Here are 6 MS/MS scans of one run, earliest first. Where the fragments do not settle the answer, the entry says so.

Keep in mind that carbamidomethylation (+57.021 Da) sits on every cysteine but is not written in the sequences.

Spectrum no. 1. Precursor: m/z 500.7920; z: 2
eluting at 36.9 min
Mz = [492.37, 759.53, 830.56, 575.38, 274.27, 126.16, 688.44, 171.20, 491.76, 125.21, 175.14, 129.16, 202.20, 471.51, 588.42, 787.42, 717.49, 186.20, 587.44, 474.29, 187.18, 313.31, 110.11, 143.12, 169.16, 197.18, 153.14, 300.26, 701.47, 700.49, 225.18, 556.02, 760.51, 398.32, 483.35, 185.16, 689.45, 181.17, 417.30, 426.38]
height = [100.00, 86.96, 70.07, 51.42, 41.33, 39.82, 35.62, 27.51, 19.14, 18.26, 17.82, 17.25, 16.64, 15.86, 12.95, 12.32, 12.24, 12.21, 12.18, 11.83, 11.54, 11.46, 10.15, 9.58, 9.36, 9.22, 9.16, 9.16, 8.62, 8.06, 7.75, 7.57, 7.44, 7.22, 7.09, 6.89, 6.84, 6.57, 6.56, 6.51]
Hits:
* (+42.01)-KAAITAEVR [0.90]
Modified residues: acetylation on the N-terminus
Share of listed intensity explained: 52%
Backbone bonds with an ion: 7 of 8
Annotated peaks: a1 at 143.12 | b1 at 171.20 | y1 at 175.14 | b2-NH3 at 225.18 | y2 at 274.27 | b3 at 313.31 | a4 at 398.32 | b4 at 426.38 | y4 at 474.29 | p-H2O^2+ at 491.76 | y5 at 575.38 | y6 at 688.44 | y6 13C at 689.45 | y7 at 759.53 | y7 13C at 760.51 | y8 at 830.56

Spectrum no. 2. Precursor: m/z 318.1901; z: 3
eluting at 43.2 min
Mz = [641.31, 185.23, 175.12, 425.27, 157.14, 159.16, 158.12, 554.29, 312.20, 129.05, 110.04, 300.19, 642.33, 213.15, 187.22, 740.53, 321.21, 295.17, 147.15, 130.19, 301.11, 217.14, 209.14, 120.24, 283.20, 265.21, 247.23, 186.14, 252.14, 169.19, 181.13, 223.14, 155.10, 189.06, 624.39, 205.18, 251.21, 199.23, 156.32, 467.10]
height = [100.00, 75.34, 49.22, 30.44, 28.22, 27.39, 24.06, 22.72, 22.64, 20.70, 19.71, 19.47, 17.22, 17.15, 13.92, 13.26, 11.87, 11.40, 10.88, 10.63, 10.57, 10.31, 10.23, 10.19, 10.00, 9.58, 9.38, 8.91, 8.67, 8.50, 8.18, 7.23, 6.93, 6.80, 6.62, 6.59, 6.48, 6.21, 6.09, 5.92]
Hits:
* VIVSQ(+0.98)LHR [0.98]
Modified residues: deamidation on Q5
Share of listed intensity explained: 53%
Backbone bonds with an ion: 5 of 7
Annotated peaks: immonium H at 110.04 | y1 at 175.12 | a2 at 185.23 | b2 at 213.15 | y2 or b3 at 312.20 | y5^2+ or b6^2+ at 321.21 | y3 at 425.27 | y4 at 554.29 | y5 at 641.31 | y5 13C at 642.33 | y6 at 740.53

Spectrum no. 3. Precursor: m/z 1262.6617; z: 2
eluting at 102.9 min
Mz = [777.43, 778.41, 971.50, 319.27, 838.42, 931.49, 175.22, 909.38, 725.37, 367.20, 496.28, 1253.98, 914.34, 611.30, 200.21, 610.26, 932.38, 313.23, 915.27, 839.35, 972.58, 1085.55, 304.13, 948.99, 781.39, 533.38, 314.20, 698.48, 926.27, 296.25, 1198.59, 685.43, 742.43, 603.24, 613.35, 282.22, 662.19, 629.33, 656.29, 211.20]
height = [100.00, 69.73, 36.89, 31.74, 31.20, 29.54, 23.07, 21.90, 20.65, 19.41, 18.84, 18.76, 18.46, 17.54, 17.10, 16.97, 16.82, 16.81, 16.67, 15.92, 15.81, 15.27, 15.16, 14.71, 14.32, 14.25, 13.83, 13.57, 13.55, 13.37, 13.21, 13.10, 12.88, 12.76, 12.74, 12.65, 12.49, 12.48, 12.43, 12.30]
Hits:
* QALAEDNLALAESLLGHPFTISGR picked at isotope +1 [0.95]
Modified residues: none
Share of listed intensity explained: 57%
Backbone bonds with an ion: 10 of 23
Annotated peaks: y1 at 175.22 | b2 at 200.21 | b3-NH3 at 296.25 | b3 at 313.23 | y3 at 319.27 | b4-NH3 at 367.20 | b5-NH3 at 496.28 | y5 at 533.38 | b6-H2O at 610.26 | b6-NH3 at 611.30 | b7-NH3 at 725.37 | b7 at 742.43 | y7 at 777.43 | b8-NH3 at 838.42 | b8-NH3 13C at 839.35 | b9-NH3 at 909.38 | y8 at 914.34 | b9 at 926.27 | y9 at 971.50 | y9 13C at 972.58

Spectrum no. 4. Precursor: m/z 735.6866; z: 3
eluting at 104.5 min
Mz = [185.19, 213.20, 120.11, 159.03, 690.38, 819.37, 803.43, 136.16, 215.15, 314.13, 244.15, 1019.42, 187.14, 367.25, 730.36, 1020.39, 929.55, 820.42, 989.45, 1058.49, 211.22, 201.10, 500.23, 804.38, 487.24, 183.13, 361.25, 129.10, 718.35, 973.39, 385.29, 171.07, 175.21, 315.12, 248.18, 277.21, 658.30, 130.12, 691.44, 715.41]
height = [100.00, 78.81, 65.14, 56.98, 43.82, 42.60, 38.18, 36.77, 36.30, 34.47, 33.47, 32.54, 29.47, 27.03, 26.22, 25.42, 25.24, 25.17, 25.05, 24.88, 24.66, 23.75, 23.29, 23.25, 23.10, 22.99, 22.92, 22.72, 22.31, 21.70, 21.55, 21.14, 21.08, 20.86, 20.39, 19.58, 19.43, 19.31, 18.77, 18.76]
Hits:
* M(+15.99)EPLNENELEWLDDVLTK picked at isotope +1 [0.99]
Modified residues: oxidation on M1
Share of listed intensity explained: 37%
Backbone bonds with an ion: 9 of 17
Annotated peaks: a1 at 120.11 | y1-H2O at 129.10 | immonium W at 159.03 | b4^2+ at 244.15 | y2 at 248.18 | b2 at 277.21 | y3 at 361.25 | b4 at 487.24 | y6 at 690.38 | y6 13C at 691.44 | b6 at 730.36 | y7 at 803.43 | y7 13C at 804.38 | b8 at 973.39 | y8 at 989.45

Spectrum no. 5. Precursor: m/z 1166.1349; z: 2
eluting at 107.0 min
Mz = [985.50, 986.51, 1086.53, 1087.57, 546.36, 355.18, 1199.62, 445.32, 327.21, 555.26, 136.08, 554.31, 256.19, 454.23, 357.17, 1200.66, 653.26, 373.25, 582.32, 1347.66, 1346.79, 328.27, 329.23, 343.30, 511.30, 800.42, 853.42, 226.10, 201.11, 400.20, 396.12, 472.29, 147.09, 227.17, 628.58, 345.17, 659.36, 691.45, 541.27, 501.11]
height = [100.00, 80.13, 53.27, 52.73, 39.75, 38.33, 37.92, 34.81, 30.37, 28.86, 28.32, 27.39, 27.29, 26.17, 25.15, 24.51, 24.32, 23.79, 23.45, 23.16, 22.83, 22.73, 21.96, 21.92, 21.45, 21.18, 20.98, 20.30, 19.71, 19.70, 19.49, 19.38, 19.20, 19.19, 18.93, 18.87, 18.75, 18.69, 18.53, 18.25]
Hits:
* EGSVVGAAEALFLTPQTITGQIK picked at isotope +1 [0.99]
Modified residues: none
Share of listed intensity explained: 62%
Backbone bonds with an ion: 11 of 22
Annotated peaks: y1 at 147.09 | b3-H2O at 256.19 | a4 at 345.17 | b4-H2O at 355.18 | b4 at 373.25 | y4 at 445.32 | b5-H2O at 454.23 | b5 at 472.29 | b6-H2O at 511.30 | y5 at 546.36 | b7-H2O at 582.32 | b8-H2O at 653.26 | y6 at 659.36 | b9 at 800.42 | b10-H2O at 853.42 | y9 at 985.50 | y9 13C at 986.51 | y10 at 1086.53 | y11 at 1199.62 | y11 13C at 1200.66 | y12 at 1346.79 | y12 13C at 1347.66

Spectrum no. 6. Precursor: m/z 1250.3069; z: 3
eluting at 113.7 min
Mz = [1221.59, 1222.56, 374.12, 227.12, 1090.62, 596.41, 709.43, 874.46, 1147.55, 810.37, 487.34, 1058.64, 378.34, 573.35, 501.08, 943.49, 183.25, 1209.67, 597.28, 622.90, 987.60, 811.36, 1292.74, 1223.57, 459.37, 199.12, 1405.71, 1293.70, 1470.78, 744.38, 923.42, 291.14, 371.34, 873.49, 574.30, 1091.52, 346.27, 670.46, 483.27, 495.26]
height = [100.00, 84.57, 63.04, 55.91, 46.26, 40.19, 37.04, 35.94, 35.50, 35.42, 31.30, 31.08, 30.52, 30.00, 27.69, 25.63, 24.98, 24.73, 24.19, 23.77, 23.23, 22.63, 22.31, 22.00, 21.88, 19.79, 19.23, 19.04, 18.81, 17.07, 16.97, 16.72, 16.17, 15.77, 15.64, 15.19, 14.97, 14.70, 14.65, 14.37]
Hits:
* KASQNTIEAFGPLLPEFLGGSADLAPSNLTLW(+31.99)SGSK [0.40]
Annotated peaks: b2-NH3 at 183.25 | y3 at 291.14 | y4 at 378.34 | y5 at 596.41 | b12^2+ at 622.90 | y6 at 709.43 | y7 at 810.37 | y7 13C at 811.36 | y8 at 923.42 | b9 at 943.49 | b10 at 1090.62 | b11 at 1147.55 | y11 at 1221.59 | y11 13C at 1222.56 | y12 at 1292.74 | y12 13C at 1293.70 | y13 at 1405.71 | b14 at 1470.78

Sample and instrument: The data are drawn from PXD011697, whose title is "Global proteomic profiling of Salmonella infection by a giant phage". Experimental condition: organism: Salmonella enterica serovar Typhimurium; material: cells; medium: M9CA medium with glucose. The peptides come from proteins digested with trypsin. The instrument used was Orbitrap Fusion Lumos. Fragments were measured at unit resolution, so match them within 0.5 m/z.